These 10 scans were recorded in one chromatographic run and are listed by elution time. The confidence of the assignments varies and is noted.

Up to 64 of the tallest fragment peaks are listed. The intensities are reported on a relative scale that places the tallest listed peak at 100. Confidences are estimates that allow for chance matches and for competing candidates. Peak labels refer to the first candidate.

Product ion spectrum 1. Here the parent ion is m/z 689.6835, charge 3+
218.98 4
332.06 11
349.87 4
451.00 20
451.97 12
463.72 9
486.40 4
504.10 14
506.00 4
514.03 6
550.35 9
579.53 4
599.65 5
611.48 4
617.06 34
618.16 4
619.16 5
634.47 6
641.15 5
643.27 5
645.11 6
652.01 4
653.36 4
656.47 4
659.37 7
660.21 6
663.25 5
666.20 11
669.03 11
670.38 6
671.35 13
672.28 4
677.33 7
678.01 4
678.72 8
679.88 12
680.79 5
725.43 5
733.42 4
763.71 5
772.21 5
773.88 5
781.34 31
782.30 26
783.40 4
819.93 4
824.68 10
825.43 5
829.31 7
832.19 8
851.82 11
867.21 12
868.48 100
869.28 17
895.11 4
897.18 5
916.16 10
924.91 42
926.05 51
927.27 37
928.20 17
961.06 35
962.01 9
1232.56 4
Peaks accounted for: 504.10 -> y5; 619.16 -> y6 +N[Deamidated]; 829.31 -> y8 +PI; 599.65 -> y11++ +VNR; 781.34 -> y14++ +PEH; 824.68 -> y15++ +S; 924.91 -> y17++ +LS; 617.06 -> y17+++; 666.20 -> y18+++ +F; 218.98 -> b2 +AF; 506.00 -> b5 +LSS; 961.06 -> b18++; 332.06 -> y3 or b3; 550.35 -> y10++ or y15+++; 868.48 -> y16++ or b16++; 916.16 -> y17-H2O++ or y17-NH3++
Proposed peptides:
  AFLSSPEHVNRPIN[Deamidated]GN[Deamidated]GKQ, likely, 80%
  AFLSSPEHVN[Deamidated]RPINGN[Deamidated]GKQ, unlikely, 5%
Observed mass: 2066.029 Da

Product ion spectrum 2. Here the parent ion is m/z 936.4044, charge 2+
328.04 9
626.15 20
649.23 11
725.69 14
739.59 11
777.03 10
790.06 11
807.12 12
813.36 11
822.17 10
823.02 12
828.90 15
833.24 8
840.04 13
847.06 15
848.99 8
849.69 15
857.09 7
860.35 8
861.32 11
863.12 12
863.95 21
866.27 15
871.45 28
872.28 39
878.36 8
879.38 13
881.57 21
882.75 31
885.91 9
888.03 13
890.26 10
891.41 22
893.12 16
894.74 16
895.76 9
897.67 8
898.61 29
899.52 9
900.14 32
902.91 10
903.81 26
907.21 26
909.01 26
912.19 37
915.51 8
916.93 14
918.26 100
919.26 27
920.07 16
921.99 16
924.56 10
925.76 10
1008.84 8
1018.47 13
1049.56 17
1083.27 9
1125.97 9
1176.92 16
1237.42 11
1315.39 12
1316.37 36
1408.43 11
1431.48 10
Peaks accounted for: no ion series assigned
Proposed peptides: no peptide assigned
Observed mass: 1870.794 Da

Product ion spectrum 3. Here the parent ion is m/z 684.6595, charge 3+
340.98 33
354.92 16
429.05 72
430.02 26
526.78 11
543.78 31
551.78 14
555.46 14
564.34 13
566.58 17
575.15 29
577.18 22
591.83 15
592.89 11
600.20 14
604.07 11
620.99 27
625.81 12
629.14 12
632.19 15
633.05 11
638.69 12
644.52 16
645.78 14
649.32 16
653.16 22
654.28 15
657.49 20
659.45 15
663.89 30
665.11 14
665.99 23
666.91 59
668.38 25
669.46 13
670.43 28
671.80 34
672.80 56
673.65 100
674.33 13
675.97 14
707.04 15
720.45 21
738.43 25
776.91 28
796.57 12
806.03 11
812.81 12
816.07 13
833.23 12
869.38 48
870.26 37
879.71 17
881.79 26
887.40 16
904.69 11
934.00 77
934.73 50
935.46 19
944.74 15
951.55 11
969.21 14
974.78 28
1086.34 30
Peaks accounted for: no ion series assigned
Proposed peptides: unidentified
Observed mass: 2050.957 Da

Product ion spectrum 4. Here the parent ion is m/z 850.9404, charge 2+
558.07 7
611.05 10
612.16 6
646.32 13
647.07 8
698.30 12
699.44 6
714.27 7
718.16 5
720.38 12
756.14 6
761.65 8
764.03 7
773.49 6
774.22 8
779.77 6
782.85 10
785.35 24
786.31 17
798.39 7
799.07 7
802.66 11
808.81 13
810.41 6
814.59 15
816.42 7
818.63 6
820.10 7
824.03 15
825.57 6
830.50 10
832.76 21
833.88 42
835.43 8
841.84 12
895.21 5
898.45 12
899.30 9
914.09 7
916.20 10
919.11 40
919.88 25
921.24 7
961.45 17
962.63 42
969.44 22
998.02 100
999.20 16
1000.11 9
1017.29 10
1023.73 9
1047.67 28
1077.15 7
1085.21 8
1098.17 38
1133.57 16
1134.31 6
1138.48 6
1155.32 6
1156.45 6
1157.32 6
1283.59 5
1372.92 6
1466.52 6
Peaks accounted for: no ion series assigned
Proposed peptides: no confident match
Observed mass: 1699.866 Da

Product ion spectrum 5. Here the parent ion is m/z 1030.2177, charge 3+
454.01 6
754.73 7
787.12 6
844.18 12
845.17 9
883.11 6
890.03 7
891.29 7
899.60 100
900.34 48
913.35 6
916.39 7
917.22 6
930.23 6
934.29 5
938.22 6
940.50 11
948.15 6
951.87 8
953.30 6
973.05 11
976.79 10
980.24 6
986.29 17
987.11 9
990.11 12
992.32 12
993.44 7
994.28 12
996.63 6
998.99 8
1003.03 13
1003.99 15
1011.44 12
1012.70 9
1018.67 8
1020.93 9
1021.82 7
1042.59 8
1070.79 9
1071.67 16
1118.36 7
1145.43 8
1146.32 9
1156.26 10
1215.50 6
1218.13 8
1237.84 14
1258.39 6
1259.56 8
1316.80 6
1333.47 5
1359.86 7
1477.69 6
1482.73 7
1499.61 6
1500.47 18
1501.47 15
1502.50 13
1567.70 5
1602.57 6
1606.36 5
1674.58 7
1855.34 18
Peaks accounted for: 787.12 -> y15++; 986.29 -> y19++; 1042.59 -> y20++ +L; 1156.26 -> y23++ +GIG; 1237.84 -> y24++ +Y; 1020.93 -> b20++; 1011.44 -> b20-H2O++
Proposed peptides:
  VLASNEYGIGLPAETAEPVKVSEPPLPPGR isolated at M+1, unlikely, 30%
  VLASN[Deamidated]EYGIGLPAETAEPVKVSEPPLPPGR, unlikely, 25%
Observed mass: 3087.631 Da (M+1 peak)

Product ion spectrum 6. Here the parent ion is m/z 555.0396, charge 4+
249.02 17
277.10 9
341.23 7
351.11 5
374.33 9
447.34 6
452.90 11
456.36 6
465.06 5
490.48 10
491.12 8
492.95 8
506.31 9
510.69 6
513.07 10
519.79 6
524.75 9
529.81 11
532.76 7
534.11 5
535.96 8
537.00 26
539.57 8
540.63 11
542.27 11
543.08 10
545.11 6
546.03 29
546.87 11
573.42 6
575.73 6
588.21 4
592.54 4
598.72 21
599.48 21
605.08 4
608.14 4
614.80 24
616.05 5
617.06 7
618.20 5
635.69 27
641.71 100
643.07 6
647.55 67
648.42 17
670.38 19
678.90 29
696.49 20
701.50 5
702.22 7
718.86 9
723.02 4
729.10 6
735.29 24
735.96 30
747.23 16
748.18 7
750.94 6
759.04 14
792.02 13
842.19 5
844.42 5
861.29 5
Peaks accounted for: 341.23 -> y3 +HGK; 456.36 -> y4 +D; 614.80 -> y11++; 678.90 -> y12++ +Q; 735.29 -> y13++ +L; 792.02 -> y14++ +L; 647.55 -> y17+++ +QQT; 277.10 -> b2 +LY; 747.23 -> b6; 701.50 -> b12++; 759.04 -> b13++ +D; 641.71 -> y17-H2O+++ or y17-NH3+++; 748.18 -> b6 13C
Proposed peptides:
  LYQQTLLQDGLKDMLDHGK isolated at M+1, probable, 85%
Observed mass: 2216.129 Da (M+1 peak)

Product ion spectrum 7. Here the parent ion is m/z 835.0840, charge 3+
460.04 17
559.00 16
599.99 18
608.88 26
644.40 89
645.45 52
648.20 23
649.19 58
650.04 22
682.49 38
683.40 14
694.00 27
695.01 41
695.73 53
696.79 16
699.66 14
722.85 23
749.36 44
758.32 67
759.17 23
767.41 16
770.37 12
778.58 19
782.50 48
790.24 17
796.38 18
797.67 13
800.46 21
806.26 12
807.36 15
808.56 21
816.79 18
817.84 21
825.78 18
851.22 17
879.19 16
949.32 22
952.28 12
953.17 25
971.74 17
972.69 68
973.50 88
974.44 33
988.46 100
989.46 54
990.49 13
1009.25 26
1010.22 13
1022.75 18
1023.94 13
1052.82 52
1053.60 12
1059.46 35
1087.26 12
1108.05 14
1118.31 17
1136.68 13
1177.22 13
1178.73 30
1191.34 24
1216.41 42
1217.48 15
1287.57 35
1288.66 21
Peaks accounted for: 988.46 -> y9; 1059.46 -> y10 +A; 1287.57 -> y12 +PM; 644.40 -> y12++; 695.01 -> y13++ +T; 682.49 -> y19+++; 851.22 -> b8; 952.28 -> b9 +T; 1216.41 -> b11 +YT; 608.88 -> b11++; 722.85 -> b13++ +PM; 758.32 -> b14++ +A; 648.20 -> b12-H2O++; 749.36 -> b14-H2O++; 989.46 -> y9 13C; 1217.48 -> b11 13C; 1288.66 -> y12 13C
Proposed peptides:
  ECPEGHVVTYTPMAPGNYLIAIK, confident, 99%
Mass error: +0.6 ppm | Observed mass: 2502.230 Da

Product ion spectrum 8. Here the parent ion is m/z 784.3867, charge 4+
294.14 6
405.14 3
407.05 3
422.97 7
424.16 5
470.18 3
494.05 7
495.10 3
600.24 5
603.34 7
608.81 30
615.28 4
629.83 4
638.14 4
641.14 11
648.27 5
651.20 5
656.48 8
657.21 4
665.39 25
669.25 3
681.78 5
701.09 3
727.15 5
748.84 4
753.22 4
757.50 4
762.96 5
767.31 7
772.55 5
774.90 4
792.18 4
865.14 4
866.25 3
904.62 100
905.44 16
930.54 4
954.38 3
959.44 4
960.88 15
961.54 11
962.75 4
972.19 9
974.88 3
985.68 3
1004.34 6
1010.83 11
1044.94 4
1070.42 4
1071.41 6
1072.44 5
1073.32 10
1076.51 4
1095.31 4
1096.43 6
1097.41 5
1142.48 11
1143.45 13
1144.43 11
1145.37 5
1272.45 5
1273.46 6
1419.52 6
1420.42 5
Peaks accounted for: 904.62 -> y8; 1010.83 -> y18++; 1096.43 -> b11-H2O
Proposed peptides:
  TGDLGDINAEQLPGREHLSEPGTREGQTR isolated at M+1, unlikely, 30%
Observed mass: 3133.518 Da (M+1 peak)

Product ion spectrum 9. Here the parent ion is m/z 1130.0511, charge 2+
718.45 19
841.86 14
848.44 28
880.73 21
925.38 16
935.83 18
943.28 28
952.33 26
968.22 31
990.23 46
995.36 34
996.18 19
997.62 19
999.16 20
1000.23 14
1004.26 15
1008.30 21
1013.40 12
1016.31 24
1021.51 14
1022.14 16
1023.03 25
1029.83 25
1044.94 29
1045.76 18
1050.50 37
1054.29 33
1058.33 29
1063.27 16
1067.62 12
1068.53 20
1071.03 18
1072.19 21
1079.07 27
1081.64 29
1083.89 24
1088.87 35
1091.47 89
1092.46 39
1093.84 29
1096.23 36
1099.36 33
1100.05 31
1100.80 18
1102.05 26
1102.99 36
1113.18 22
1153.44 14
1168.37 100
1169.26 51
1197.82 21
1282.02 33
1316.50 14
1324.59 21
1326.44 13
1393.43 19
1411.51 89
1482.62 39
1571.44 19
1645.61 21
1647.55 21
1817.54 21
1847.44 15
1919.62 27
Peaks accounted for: 968.22 -> y8; 1067.62 -> y9 +V; 1168.37 -> y10 +T; 1324.59 -> y12 +GV; 1411.51 -> y13 +S; 1482.62 -> y14 +A; 1645.61 -> y15 +Y; 880.73 -> y16++ +D; 1817.54 -> y17 +G; 1016.31 -> y19++ +IT; 848.44 -> b8; 1091.47 -> b11 +SGV; 1092.46 -> b11 13C; 1169.26 -> y10 13C
Proposed peptides:
  VQITGDYASGVTVEDFEVVCK, confident, 99%
Mass error: +4.4 ppm | Observed mass: 2258.088 Da

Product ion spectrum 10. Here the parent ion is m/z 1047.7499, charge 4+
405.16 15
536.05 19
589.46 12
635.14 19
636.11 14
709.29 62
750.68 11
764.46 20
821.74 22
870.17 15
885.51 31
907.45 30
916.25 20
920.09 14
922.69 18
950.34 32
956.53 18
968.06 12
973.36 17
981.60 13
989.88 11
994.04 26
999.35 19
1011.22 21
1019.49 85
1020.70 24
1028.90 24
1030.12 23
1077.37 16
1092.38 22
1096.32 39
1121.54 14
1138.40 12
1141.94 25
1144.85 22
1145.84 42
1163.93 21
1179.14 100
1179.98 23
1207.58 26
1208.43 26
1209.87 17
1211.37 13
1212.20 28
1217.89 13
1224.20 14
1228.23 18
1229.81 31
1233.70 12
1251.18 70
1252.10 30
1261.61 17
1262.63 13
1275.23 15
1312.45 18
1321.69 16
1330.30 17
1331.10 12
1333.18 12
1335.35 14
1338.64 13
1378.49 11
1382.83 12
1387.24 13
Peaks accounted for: 405.16 -> y3 +MVR; 635.14 -> y5 +VM; 1209.87 -> y21++; 764.46 -> b14++; 885.51 -> b16++ +IE; 950.34 -> b17++ +E; 1121.54 -> b20++ +VDE; 1179.14 -> b21++ +D; 1207.58 -> b22++ +G; 1251.18 -> b23++ +S; 1330.30 -> b25++ +GT
Proposed peptides:
  MLGQTPTKEELDAIIEEVDEDGSGTIDFEEFLVMMVR isolated at M+1, possible, 45%
Observed mass: 4186.970 Da (M+1 peak)

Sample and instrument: The peptides result from digestion with trypsin. Which fragmentation method? CID. MS2 resolution: low (0.5 m/z tolerance).